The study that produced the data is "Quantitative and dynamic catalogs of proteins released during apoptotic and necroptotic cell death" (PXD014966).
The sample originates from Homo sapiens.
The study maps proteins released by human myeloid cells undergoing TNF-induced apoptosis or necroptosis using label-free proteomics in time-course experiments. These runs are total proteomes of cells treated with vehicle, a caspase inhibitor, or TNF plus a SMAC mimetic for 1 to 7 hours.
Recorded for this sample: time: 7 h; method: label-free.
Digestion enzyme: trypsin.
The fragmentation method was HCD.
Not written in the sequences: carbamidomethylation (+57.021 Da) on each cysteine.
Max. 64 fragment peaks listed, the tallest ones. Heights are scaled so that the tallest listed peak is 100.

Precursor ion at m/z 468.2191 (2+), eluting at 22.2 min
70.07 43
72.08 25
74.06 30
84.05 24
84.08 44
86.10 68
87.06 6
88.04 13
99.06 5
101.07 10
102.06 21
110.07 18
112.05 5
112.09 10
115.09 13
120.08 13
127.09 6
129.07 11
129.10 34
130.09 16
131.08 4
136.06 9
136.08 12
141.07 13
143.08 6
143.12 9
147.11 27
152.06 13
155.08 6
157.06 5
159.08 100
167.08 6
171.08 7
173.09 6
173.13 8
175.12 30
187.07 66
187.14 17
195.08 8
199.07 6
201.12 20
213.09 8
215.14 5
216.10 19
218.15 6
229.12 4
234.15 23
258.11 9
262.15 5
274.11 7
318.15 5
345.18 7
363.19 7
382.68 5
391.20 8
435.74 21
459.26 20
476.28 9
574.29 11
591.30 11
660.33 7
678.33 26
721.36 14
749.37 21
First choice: DAASDLESK, firm, 99%
Calculated monoisotopic mass: 934.4244 Da
Precursor mass error: -0.8 ppm
Intensity explained: 51%
Cleavages seen: 7 of 8
Protein match: Choline kinase alpha (CHKA, P35790)
Neutral mass: 934.424 Da
Peak assignments:
70.07 43 none
72.08 25 none
74.06 30 none
84.05 24 immonium E-H2O
84.08 44 immonium K-NH3
86.10 68 immonium L/I
87.06 6 none
88.04 13 a1
99.06 5 none
101.07 10 none
102.06 21 immonium E
110.07 18 none
112.05 5 none
112.09 10 none
115.09 13 none
120.08 13 none
127.09 6 none
129.07 11 none
129.10 34 y1-H2O
130.09 16 y1-NH3
131.08 4 none
136.06 9 none
136.08 12 none
141.07 13 none
143.08 6 none
143.12 9 none
147.11 27 y1
152.06 13 none
155.08 6 none
157.06 5 none
159.08 100 a2
167.08 6 none
171.08 7 none
173.09 6 none
173.13 8 none
175.12 30 none
187.07 66 b2
187.14 17 none
195.08 8 none
199.07 6 none
201.12 20 none
213.09 8 none
215.14 5 none
216.10 19 none
218.15 6 none
229.12 4 none
234.15 23 y2
258.11 9 b3
262.15 5 none
274.11 7 int ASD
318.15 5 none
345.18 7 y3-H2O
363.19 7 y3
382.68 5 none
391.20 8 none
435.74 21 none
459.26 20 none
476.28 9 y4
574.29 11 none
591.30 11 y5
660.33 7 none
678.33 26 y6
721.36 14 none
749.37 21 y7